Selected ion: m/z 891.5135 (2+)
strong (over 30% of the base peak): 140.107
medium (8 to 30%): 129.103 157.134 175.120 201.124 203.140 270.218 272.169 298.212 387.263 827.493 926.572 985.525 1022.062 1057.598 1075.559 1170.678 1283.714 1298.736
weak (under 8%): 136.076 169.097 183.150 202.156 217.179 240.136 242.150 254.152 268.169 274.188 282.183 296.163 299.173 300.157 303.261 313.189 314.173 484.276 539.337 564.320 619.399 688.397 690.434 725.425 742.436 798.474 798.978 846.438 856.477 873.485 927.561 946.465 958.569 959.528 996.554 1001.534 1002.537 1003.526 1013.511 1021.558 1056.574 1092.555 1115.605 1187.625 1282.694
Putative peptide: ADLK(prop)QLMVHAFIK(prop)R - very likely
Modified residues: propionylation on K4 and propionylation on K13
Formula: C82H136N22O20S
Matched intensity: 27%
Source protein: Dual specificity mitogen-activated protein kinase kinase 1 (MAP2K1, Q02750)
Residues: 350-363
Taxon: Homo sapiens
Neutral mass: 1781.012 Da
Residues the ladder does not order: A1-D2, F11-K13
Peak identities: 175.120: y1, 300.157: b3, 484.276: b4, 619.399: y4, 690.434: y5, 725.425: b6, 798.474: y12^2, 798.978: y12^2+i, 827.493: y6, 926.572: y7, 1057.598: y8, 1075.559: b9-17, 1170.678: y9, 1298.736: y10

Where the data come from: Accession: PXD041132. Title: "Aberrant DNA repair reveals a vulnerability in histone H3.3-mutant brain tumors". Derived from Homo sapiens. The protein sample was treated with trypsin for digestion. Instrument: Q Exactive HF, HCD.